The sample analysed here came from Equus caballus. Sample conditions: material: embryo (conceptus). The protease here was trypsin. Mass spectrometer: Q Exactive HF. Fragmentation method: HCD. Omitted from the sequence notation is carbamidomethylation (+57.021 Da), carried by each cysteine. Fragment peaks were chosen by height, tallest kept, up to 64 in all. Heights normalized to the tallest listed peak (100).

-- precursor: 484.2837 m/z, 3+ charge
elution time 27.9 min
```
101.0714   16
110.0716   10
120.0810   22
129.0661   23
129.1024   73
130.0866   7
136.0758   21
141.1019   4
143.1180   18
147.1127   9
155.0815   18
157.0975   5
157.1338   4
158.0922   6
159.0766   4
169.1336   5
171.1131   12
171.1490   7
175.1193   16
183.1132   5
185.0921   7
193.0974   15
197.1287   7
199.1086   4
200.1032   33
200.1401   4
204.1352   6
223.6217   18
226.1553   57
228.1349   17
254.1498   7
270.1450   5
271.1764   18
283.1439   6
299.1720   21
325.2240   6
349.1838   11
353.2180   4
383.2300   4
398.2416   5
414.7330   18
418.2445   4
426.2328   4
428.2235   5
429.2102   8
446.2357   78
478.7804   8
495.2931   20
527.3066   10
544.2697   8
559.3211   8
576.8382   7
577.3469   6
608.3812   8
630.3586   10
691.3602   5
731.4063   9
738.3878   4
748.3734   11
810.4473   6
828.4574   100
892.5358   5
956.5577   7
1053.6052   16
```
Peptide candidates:
* AGAVVPKPTALPSSR: confident, 99%
Chemical formula: C64H111N19O19
Monoisotopic mass: 1449.8304 Da
Precursor mass error: -0.8 ppm
Intensity explained: 70%
Bonds covered: 12 of 14
Protein: NADH dehydrogenase [ubiquinone] iron-sulfur protein 7, mitochondrial (NDUFS7, F7D489)
Location: 48-62
Taxon: Equus caballus
Labelled peaks: 828.4574: y8, 446.2357: y4, 226.1553: int PK, 200.1032: b3, 129.0661: b2, 299.1720: b4, 495.2931: b6, 271.1764: a4, 223.6217: y4^2, 143.1180: int AV-CO, 414.7330: y8^2, 228.1349: int GAV, 1053.6052: y10, 175.1193: y1, 101.0714: a2, 171.1131: int AV, 349.1838: y3, 527.3066: y10^2, 630.3586: y6, 731.4063: y7, 608.3812: int PKPTAL, 478.7804: y9^2, 559.3211: y5, 429.2102: y4-NH3, 197.1287: int VP, 576.8382: y11^2, 956.5577: y9, 185.0921: int PS, 325.2240: int VPK, 158.0922: y1-NH3, 810.4473: y8-H2O, 169.1336: int VP-CO, 398.2416: b5, 157.0975: int PS-CO, 270.1450: int PTA, 428.2235: y4-H2O, 383.2300: int PTAL, 199.1086: int PT